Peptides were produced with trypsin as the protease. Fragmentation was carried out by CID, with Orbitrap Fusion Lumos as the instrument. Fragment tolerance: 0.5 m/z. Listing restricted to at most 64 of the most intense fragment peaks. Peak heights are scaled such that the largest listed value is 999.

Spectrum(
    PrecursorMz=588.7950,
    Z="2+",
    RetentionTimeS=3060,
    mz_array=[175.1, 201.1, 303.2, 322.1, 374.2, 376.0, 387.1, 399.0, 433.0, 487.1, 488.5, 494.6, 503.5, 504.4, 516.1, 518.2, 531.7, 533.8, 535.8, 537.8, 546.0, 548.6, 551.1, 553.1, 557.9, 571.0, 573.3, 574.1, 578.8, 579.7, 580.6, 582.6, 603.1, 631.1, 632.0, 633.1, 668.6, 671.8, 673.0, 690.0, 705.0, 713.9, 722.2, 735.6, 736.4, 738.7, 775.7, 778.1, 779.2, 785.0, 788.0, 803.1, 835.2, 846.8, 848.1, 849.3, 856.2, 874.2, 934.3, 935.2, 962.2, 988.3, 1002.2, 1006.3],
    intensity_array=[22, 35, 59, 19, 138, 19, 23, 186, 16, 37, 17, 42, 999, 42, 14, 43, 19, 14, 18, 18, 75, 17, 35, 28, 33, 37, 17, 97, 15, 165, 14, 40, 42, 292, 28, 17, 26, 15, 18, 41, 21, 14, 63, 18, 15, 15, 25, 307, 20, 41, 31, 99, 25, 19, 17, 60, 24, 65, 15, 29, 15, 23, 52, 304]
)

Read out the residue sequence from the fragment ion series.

The precursor m/z of 588.7950 at charge 2+ translates to a neutral mass of 1175.575 Da.

y ions: C-terminus first, starting mass water plus a proton (19.018):
y ion 374.2: +355.2 = a stretch that the mass alone does not identify
y ion 487.1: +112.9 = L/I
y ion 574.1: +87.0 = S
y ion 631.1: +57.0 = G
y ion 778.1: +147.0 = F
y ion 1006.3: +228.2 = C(+125.05)
Step from the final y ion to the whole peptide (MH+): 170.3 = a gap consistent with A + V, or G + L/I

b series read N-terminus first; origin at a proton (1.007):
b ion 399.0: +398.0 = a stretch that the mass alone does not identify
b ion 546.0: +147.0 = F
b ion 603.1: +57.1 = G
b ion 690.0: +86.9 = S
b ion 803.1: +113.1 = L/I
b ion 874.2: +71.1 = A
b ion 1002.2: +128.0 = K/Q
Last b -> MH+ - H2O (whole peptide): 156.4 = R

The steps fix <170.3>C(nem)FGSLA(K/Q)R, where a mass stands for residues that they leave open. Mass does not tell L from I, so L stands for either.

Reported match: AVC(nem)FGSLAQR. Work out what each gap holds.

170.3 = AV (calculated 170.106)
Peptide mass: 1175.576 Da (calculated).

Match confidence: secure, 99%
Ion assignments:
374.2  y3
487.1  y4
574.1  y5
631.1  y6
778.1  y7
1006.3  y8
503.5  y8++
553.1  y9++
399.0  b3
546.0  b4
603.1  b5
690.0  b6
803.1  b7
874.2  b8
1002.2  b9
988.3  y8-H2O
856.2  b8-H2O
518.2  a4
579.7  p-H2O++
632.0  y6 isotope
779.2  y7 isotope